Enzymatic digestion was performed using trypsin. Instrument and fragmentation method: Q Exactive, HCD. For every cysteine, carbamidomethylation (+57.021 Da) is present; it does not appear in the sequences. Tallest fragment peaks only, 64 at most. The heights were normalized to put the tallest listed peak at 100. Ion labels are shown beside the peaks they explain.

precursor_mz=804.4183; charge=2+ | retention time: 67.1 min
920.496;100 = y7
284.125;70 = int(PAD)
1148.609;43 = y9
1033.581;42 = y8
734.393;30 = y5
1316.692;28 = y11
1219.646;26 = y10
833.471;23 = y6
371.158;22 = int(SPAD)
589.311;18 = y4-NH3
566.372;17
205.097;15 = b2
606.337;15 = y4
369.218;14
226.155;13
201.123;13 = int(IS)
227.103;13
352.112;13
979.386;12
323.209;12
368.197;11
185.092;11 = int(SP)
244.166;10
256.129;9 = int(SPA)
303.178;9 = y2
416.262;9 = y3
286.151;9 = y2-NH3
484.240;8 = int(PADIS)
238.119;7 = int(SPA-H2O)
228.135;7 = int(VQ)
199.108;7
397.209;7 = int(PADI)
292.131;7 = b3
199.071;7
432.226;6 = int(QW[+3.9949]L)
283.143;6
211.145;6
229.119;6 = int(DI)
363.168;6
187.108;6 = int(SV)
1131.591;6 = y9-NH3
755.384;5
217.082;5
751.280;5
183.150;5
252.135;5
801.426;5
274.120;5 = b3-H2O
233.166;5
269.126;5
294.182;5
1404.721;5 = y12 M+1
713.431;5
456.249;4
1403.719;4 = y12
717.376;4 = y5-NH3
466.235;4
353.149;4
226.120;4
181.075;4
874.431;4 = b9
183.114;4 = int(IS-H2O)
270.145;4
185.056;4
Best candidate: GFSPADISVQW[+3.9949]LQR (prob. 90%)
Mods: oxidation to kynurenine on W11; Molecular formula: C72H110N20O22; Explained intensity: 72%; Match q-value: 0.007; Observed mass: 1606.822 Da; Stretches of unproven order: G1-F2, Q13-R14